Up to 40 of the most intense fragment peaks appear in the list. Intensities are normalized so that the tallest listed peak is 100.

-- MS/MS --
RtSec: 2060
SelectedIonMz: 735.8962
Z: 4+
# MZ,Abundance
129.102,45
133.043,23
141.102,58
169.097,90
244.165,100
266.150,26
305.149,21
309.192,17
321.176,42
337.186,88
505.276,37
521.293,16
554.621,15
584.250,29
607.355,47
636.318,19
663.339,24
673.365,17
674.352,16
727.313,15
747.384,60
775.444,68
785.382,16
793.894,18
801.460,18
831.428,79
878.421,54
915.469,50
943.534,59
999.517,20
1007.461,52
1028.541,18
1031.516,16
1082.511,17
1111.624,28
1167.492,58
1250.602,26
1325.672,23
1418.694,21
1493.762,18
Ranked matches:
- AAKPAPAPAPAPAPAPAPAPEAPKEPAFDPK: 90%
Formula: C137H210N34O38
Precursor mass error: +0.4 ppm
Matched intensity: 67%
Protein: Myosin light chain 4 (MYL4, P12829)
Residues: 12-42
Residues the ladder does not order: A1-A7, P8-A9, P10-A11, P12-A13, P14-A15, P16-A17, P18-A19, P20-A22, P23-E25, P26-D29, P30-K31
Explained peaks:
y2	244.165
y6	674.352
y9	1028.541
y12	1325.672
y12^2+	663.339
y14	1493.762
y14^2+	747.384
y16^2+	831.428
y16^3+	554.621
y18^2+	915.469
y20^2+	999.517
b7	607.355
b9	775.444
b11	943.534
b13	1111.624
y1-H2O	129.102
y7-H2O	785.382
int PA-CO	141.102
int PA	169.097
int PAP	266.150
int PAPA	337.186
int PAPAPA	505.276

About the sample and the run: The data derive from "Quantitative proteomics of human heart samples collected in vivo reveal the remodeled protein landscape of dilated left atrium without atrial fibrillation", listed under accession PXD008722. The sample derives from Homo sapiens. Experimental condition: material: right atrium biopsy; clinical group: mitral valve regurgitation; fraction: 4. The sample was digested using trypsin. MS2 spectra: HCD, acquired on Q Exactive.